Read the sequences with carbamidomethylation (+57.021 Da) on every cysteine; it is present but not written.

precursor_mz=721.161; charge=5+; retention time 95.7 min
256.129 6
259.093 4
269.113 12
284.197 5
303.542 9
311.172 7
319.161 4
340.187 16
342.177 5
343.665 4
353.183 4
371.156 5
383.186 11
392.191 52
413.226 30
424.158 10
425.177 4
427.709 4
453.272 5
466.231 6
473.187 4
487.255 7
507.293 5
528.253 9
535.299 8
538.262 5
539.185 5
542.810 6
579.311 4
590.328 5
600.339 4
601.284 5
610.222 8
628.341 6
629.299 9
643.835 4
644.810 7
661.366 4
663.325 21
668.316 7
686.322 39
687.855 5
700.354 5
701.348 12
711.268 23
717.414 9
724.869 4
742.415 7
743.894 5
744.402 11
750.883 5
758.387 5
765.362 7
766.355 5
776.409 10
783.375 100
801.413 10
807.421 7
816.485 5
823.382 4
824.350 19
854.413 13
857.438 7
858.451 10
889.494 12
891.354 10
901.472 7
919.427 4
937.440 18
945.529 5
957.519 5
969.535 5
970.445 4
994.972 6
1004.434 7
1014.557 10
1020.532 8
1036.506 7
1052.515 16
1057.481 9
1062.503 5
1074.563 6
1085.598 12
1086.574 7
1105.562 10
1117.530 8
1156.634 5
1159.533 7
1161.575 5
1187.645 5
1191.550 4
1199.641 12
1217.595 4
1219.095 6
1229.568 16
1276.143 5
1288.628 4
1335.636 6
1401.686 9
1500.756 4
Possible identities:
* LPELFSNLKEDDLVIITADHGNDPTAPGTDHTR (probable)
Elemental formula: C156H245N43O55
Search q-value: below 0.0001
From protein: Phosphopentomutase (deoB, P63925)
Location: 309-341
Organism: Staphylococcus aureus
Neutral mass: 3600.769 Da
Matched peaks:
| m/z | ion |
|---|---|
| 783.375 | y7 |
| 392.191 | y7²⁺ |
| 686.322 | y6 |
| 413.226 | y3 |
| 1052.515 | y10 |
| 340.187 | b3 |
| 854.413 | y8 |
| 701.348 | b12²⁺ |
| 383.186 | y7-H2O²⁺ |
| 424.158 | int(DHGN) |
| 801.413 | b7 |
| 1401.686 | b12 |
| 629.299 | y5 |
| 528.253 | y4 |
| 765.362 | y7-H2O |
| 668.316 | y6-H2O |
| 487.255 | int(PELF) |
| 807.421 | b14²⁺ |
| 256.129 | int(PGT) |
| 994.972 | y19²⁺ |
| 1335.636 | y25-H2O²⁺ |
| 371.156 | int(PGTD) |
| 766.355 | y7-NH3 |
| 453.272 | b4 |
| 427.709 | y8²⁺ |
| 425.177 | int(TADH) |
| 343.665 | y6²⁺ |
| 600.339 | b5 |
| 643.835 | b11²⁺ |
| 319.161 | y9³⁺ |
| 473.187 | int(EDDL) |

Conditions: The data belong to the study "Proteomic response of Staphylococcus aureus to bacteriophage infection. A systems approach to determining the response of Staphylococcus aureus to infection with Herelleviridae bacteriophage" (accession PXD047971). The biological source of the sample is Staphylococcus aureus. Sample details: strain: SA191REV (sequence type 239); material: cells; medium: LB. Cleaved with trypsin. The instrument used was Q Exactive HF.